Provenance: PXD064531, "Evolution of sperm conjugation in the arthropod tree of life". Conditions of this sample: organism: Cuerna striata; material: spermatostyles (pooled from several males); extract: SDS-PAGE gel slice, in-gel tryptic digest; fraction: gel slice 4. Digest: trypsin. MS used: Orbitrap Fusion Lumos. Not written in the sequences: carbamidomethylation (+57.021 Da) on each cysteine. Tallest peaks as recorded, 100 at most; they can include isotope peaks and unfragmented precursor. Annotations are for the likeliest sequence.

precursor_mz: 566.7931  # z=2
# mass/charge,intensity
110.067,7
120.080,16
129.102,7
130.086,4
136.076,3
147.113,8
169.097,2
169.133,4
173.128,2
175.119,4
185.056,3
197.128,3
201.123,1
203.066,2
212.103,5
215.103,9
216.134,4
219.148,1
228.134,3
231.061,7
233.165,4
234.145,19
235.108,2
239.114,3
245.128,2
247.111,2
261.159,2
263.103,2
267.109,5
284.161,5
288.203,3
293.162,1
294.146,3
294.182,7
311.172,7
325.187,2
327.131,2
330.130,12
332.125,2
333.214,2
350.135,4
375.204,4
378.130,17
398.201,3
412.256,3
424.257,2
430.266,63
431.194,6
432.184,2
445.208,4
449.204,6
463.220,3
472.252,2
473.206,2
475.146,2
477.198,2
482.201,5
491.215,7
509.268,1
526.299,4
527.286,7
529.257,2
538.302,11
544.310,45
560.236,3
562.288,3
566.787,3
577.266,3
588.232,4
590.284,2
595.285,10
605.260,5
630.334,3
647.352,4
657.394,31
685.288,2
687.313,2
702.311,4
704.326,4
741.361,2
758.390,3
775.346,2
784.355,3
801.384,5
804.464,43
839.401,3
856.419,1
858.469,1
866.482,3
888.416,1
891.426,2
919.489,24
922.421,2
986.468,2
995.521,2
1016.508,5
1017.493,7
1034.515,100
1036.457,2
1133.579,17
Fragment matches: 147.113: y1; 294.182: y2; 538.302: y4; 866.482: y7; 995.521: y8; 267.109: b2; 482.201: b4; 595.285: b5; 839.401: b7; 986.468: b8; 129.102: y1-H2O; 130.086: y1-NH3; 239.114: a2; 120.080: immonium F
Putative IDs:
1. HESQIPFFK [90%]
Mods: none | Chemical formula: C54H77N13O14 | Theoretical neutral mass: 1131.5713 Da | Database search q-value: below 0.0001 | From protein: V-type proton ATPase subunit E (g.12330, A0A1B6G9R7) | Order taken from the database: S3-Q4, P6-F7